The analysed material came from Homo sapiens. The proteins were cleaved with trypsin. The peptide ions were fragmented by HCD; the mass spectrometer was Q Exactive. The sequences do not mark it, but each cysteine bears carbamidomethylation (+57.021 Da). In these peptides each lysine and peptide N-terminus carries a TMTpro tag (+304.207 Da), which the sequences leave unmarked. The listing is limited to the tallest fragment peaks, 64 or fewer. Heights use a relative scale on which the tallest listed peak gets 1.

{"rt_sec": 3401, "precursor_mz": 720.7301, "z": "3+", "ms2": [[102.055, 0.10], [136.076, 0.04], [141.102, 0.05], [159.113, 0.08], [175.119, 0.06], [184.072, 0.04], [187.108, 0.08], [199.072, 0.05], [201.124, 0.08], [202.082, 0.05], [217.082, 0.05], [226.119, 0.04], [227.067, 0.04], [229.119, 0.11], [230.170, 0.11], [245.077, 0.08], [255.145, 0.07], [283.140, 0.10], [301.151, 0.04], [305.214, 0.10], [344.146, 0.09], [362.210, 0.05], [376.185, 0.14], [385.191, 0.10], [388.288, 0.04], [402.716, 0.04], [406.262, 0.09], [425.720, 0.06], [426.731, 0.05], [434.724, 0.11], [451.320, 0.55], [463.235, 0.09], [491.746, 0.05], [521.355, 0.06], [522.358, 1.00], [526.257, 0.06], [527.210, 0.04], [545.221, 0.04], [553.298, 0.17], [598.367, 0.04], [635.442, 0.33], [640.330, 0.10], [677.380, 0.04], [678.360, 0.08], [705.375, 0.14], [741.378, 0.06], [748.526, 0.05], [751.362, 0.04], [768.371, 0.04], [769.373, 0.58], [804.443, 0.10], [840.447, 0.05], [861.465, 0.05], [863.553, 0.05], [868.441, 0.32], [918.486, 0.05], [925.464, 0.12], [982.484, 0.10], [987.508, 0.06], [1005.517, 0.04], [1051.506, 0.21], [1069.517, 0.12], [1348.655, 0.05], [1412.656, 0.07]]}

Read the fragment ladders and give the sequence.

With a charge of 3+, the precursor at m/z 720.7301 amounts to 2159.168 Da as a neutral molecule.

For the y series, read from the C-terminus and start from water plus a proton (19.018):
y1 451.320: +432.302 = K(+304.21)
y2 522.358: +71.038 = A
y3 635.442: +113.084 = L/I
y4 748.526: +113.084 = L/I
y5 863.553: +115.027 = D
Remaining mass between the last y ion and MH+: 1296.62 = unidentified residues

Here is the b series, read from the N-terminus and starting from a proton (1.007):
b1 406.262: +405.255 = T with the terminal +304.21
b2 553.298: +147.036 = M(+15.99)
b3 640.330: +87.032 = S
b4 769.373: +129.043 = E
b5 868.441: +99.068 = V
b6 925.464: +57.023 = G
b7 982.484: +57.020 = G
b8 1069.517: +87.033 = S
b? 1412.656: +343.139 = unidentified residues

b 1069.517 plus y 863.553 differs from the neutral mass plus two protons by 228.11 = a gap consistent with D + L/I, or E + V, or M + P

Putting the steps together: TM(+15.99)SEVGGS(228.11 Da)DLLAK. This is not a full sequence. Mass does not tell L from I, so L stands for either.

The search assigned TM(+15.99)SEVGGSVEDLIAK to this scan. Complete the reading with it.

- VE: calculated 228.111, observed 228.11
Whole peptide: calculated 2159.164 Da, measured 2159.168.

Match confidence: confident, 99%
Fragment matches: imm(E) = 102.055; internal SV-CO = 159.113; internal GGS-H2O = 184.072; internal SV = 187.108; internal SE-H2O = 199.072; internal EV-CO = 201.124; internal GGS = 202.082; internal SE = 217.082; internal ED-H2O = 227.067; internal EV = 229.119; internal ED = 245.077; internal VGGS = 301.151; tag ion = 305.214; internal VED = 344.146; b1 = 406.262; y1 = 451.320; y2 = 522.358; b2 = 553.298; y3 = 635.442; b3 = 640.330; b4-CH4SO = 705.375; a4 = 741.378; y4 = 748.526; b4-H2O = 751.362; b4 = 769.373; y13++ = 804.443; a5 = 840.447; b6-CH4SO = 861.465; y5 = 863.553; b5 = 868.441; b7-CH4SO = 918.486; b6 = 925.464; b7 = 982.484; b8-CH4SO = 1005.517; b8-H2O = 1051.506; b8 = 1069.517; b11-CH4SO = 1348.655; b11 = 1412.656